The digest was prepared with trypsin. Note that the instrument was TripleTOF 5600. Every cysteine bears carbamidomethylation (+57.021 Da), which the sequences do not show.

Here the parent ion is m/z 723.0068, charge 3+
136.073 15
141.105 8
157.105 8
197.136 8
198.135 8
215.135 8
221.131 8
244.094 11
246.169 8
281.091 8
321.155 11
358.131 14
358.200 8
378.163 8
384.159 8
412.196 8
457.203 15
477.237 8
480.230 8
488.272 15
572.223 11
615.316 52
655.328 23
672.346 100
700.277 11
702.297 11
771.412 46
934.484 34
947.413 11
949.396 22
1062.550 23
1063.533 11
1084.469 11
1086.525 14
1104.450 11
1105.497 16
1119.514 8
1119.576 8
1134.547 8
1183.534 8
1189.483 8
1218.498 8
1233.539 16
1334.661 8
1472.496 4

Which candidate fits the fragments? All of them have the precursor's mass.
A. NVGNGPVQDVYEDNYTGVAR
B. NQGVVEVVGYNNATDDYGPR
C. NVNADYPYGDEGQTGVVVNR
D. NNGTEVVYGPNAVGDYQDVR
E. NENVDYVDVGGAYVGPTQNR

Answer: E
Matched b and y ions by option: 0 for A, 0 for B, 0 for C, 0 for D and 13 for E.

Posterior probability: 0.99
Peaks accounted for: 672.346 is y6 | 615.316 is y5 | 771.412 is y7 | 934.484 is y8 | 655.328 is y6-NH3 | 1062.550 is y10 | 949.396 is b8 | 1233.539 is b12 | 1105.497 is b10 | 136.073 is imm(Y) | 457.203 is b4 | 358.131 is b3 | 572.223 is b5 | 244.094 is b2 | 477.237 is int. VDYV | 1119.576 is y11